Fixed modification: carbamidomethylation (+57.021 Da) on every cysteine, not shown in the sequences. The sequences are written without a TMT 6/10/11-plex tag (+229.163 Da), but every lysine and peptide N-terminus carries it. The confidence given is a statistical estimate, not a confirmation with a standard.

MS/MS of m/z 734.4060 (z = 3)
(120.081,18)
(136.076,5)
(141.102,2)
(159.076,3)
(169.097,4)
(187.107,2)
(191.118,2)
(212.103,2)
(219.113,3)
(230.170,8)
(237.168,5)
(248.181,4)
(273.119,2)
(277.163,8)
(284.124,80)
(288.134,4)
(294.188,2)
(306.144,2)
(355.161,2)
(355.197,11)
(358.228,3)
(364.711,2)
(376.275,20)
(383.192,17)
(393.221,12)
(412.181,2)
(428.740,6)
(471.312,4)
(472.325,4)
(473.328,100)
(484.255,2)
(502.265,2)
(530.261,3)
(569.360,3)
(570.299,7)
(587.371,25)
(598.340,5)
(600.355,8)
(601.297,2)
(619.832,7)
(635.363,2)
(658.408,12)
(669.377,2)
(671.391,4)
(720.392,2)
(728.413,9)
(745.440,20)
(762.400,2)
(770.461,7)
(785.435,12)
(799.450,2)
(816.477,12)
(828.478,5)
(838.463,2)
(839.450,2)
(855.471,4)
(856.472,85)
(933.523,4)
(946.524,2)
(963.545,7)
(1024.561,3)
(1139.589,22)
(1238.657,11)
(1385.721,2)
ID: QIEQGAPADVFASANPK (almost certain)
Molecular formula: C92[13C]8H159N23[15N]2O30; Calculated monoisotopic mass: 2200.1894 Da; Share of listed intensity explained: 84%; Bonds covered: 15 of 16; Protein: Molybdate ABC transporter substrate-binding protein (modA, A0A6P1ZHP4); Location: 70-86; Organism: Oceanidesulfovibrio marinus; Observed mass: 2200.196 Da
Explained peaks: 473.328 y2; 856.472 b6; 284.124 internal-PAD; 587.371 y3; 1139.589 b9; 745.440 y5; 376.275 y1; 120.081 imm F; 383.192 internal-PADV; 658.408 y4; 816.477 y6; 785.435 b5; 1238.657 b10; 728.413 b4; 230.170 whole tag; 600.355 b3; 963.545 y7; 828.478 a6; 237.168 y2++; 288.134 internal-FAS-H2O; 169.097 internal-AP; 471.312 b2; 358.228 b1; 159.076 internal-AS; 530.261 internal-PADVF; 219.113 internal-FA; 1024.561 b8; 569.360 y3-H2O; 364.711 y5-NH3++; 838.463 b6-H2O; 839.450 b6-NH3; 799.450 y6-NH3; 355.161 internal-APAD; 294.188 y3++; 601.297 internal-PADVFA; 273.119 internal-SAN; 191.118 internal-FA-CO; 141.102 internal-AP-CO; 1385.721 b11; 306.144 internal-FAS; 946.524 y7-NH3; 212.103 internal-NP

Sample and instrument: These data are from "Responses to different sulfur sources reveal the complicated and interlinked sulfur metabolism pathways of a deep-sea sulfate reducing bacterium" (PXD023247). Sample origin: Oceanidesulfovibrio marinus. Recorded for this sample: run type: fraction series; strain: CS1; material: cells. Enzyme: trypsin. Setup: Q Exactive Plus, HCD.